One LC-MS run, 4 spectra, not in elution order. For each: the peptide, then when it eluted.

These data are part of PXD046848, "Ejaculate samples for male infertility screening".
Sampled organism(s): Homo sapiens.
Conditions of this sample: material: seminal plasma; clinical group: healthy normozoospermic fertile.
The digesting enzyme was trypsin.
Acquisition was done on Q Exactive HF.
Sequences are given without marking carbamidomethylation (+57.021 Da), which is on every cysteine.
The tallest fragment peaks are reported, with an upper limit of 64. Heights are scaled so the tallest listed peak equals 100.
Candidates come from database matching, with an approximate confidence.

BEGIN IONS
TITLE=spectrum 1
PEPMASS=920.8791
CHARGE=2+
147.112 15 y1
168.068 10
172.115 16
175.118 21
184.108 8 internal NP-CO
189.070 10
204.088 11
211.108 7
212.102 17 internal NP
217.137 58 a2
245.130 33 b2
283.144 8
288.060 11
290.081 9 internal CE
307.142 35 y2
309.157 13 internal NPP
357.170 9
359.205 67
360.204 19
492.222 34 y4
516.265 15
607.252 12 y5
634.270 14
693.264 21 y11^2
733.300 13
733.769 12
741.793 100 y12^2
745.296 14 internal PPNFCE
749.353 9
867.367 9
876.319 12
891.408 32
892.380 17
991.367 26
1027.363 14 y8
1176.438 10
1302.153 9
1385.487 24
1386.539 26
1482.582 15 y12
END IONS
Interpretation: MLNPPNFCEMDGQCK [high, 99%]
Retention time: 38.1 min

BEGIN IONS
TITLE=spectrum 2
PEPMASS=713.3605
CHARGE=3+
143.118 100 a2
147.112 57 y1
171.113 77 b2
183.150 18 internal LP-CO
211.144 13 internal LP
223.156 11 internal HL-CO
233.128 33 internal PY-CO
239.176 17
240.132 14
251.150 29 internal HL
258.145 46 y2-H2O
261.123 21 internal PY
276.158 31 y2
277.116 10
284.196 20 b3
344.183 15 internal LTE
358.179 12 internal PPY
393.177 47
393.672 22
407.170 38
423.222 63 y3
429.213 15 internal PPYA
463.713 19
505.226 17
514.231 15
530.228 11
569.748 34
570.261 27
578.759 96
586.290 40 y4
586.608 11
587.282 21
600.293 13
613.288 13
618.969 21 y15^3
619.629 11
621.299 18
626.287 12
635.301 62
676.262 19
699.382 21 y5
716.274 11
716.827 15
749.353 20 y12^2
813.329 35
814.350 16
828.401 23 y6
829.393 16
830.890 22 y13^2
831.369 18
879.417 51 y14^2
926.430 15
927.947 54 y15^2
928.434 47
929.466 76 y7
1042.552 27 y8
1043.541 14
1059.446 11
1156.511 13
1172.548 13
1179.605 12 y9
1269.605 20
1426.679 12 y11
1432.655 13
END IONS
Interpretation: GLLPPYASCHLTELYFEK [high, 99%]
Retention time: 57.7 min

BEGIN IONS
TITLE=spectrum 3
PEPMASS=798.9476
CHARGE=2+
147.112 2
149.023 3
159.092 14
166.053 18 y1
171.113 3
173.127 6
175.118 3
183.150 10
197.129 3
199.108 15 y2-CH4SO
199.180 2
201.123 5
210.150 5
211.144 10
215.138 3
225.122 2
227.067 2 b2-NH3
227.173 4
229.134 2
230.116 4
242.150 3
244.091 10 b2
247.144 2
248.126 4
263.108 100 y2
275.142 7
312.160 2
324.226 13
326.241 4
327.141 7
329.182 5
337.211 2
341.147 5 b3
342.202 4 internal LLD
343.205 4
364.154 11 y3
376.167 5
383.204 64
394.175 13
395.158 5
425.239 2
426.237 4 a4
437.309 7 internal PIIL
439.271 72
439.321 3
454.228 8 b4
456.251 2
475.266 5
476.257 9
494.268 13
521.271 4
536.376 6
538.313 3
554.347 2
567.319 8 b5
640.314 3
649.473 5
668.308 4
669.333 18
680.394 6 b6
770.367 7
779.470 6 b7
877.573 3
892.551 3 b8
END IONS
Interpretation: DQPIILVLLDITPM[Oxidation] [fairly high, 95%]
Retention time: 81.0 min

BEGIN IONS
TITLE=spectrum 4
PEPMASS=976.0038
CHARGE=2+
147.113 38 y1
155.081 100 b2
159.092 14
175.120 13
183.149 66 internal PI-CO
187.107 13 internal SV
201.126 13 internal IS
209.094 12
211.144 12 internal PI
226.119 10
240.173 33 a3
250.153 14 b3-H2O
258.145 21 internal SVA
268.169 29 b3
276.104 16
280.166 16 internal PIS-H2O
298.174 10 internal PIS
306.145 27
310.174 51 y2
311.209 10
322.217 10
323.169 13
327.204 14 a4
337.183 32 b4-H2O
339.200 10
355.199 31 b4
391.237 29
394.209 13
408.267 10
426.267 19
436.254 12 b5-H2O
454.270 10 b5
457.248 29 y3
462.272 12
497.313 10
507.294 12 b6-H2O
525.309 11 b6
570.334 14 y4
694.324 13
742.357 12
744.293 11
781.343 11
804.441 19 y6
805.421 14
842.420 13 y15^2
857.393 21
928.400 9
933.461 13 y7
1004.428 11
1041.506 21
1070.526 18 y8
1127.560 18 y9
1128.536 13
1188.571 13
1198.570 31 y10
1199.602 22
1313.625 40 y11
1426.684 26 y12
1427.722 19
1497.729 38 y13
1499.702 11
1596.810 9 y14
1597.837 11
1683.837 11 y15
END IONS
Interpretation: GPISVAIDAGHESFLFYK [high, 99%]
Retention time: 68.8 min